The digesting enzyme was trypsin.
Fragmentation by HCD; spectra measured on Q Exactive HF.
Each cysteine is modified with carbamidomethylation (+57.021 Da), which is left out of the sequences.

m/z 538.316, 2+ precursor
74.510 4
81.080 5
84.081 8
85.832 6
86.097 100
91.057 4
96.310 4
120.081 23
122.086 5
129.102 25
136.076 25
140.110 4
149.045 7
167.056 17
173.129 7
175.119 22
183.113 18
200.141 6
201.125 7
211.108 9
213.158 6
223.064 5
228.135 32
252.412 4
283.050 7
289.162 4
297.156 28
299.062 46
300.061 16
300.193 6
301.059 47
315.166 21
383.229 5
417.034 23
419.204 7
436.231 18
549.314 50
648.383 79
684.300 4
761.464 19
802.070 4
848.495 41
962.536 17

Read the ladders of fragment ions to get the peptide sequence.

The neutral mass is 1074.617 Da for the 2+ precursor at m/z 538.316.

y ions, from the C-terminus, starting at water plus a proton (19.018):
y1 175.119: +156.101 = R
y2 289.162: +114.043 = N
y3 436.231: +147.069 = F
y4 549.314: +113.083 = L/I
y5 648.383: +99.069 = V
y6 761.464: +113.081 = L/I
y7 848.495: +87.031 = S
y8 962.536: +114.041 = N
MH+ minus the last y ion: 113.09 = L/I

b ladder as read from the N-terminus, with a proton (1.007) as the base:
b2 228.135: +227.128 = perhaps A + R, or L/I + N, or Q + V (order unknown)
b3 315.166: +87.031 = S

The peptide comes out as INSIVIFNR, calculated mass 1074.619 Da. Note that the steps do not separate L from I.

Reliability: high, 99%
Matched peaks: 175.119 (y1); 289.162 (y2); 436.231 (y3); 549.314 (y4); 648.383 (y5); 761.464 (y6); 848.495 (y7); 962.536 (y8); 228.135 (b2); 315.166 (b3); 419.204 (y3-NH3); 211.108 (b2-NH3); 297.156 (b3-H2O); 200.141 (a2); 173.129 (int SI-CO); 183.113 (int SI-H2O); 201.125 (int SI); 213.158 (int IV); 300.193 (int SIV); 86.097 (immonium L/I); 120.081 (immonium F)